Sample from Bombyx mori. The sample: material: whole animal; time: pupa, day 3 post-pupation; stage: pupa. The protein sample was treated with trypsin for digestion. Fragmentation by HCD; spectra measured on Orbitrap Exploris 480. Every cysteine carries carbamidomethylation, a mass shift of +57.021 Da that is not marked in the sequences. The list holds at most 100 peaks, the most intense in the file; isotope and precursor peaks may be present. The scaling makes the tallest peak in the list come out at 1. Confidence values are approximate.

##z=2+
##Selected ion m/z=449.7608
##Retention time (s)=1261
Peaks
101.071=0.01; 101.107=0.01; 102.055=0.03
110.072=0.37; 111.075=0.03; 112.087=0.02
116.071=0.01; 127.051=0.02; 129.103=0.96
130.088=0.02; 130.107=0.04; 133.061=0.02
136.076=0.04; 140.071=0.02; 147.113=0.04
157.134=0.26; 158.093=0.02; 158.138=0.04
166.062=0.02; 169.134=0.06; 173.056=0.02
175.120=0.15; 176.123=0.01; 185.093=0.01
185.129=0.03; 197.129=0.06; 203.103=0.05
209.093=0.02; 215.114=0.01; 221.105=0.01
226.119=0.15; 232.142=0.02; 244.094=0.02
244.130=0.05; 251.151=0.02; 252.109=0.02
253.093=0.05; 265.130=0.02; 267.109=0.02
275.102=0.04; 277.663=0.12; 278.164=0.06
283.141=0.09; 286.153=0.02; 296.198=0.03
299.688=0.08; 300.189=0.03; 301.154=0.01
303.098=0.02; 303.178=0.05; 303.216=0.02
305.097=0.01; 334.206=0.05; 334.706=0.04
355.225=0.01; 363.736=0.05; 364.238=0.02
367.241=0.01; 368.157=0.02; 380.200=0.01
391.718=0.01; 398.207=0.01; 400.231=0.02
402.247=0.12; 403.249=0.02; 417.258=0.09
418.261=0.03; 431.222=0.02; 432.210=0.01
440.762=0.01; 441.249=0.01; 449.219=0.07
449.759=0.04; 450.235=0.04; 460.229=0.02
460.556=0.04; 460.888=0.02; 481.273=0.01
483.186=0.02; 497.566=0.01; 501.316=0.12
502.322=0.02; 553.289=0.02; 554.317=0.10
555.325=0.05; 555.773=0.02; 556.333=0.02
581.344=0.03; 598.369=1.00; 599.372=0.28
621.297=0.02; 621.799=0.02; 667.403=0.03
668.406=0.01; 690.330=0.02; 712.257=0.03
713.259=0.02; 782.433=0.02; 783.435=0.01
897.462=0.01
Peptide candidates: {"GDKPVVAGR": 0.99}
Modified residues: none | Calculated monoisotopic mass: 897.5032 Da | Matched intensity: 38% | Precursor neutral mass: 897.507 Da | Order not fixed by the main ion series: G1-D2
Fragment annotation: 101.107 imm. K, 112.087 imm. R-NH3, 158.093 y1-NH3, 173.056 b2, 175.120 y1, 176.123 y1 isotope, 215.114 y2-NH3, 232.142 y2, 283.141 b3-H2O, 286.153 y3-NH3, 296.198 internal PVV, 299.688 y6^2+, 300.189 y6^2+ isotope, 301.154 b3, 303.178 y3, 355.225 y7-NH3^2+, 363.736 y7^2+, 364.238 y7^2+ isotope, 398.207 b4, 402.247 y4, 403.249 y4 isotope, 441.249 precursor-NH3^2+, 449.759 precursor^2+, 501.316 y5, 502.322 y5 isotope, 581.344 y6-NH3, 598.369 y6, 599.372 y6 isotope
Probably mixed in: AITEHDQTDDIHNKR/4 at m/z 448.97, with 185.129 b2, 303.216 y2, 417.258 y3, 554.317 y4, 667.403 y5, 782.433 y6, 897.462 y7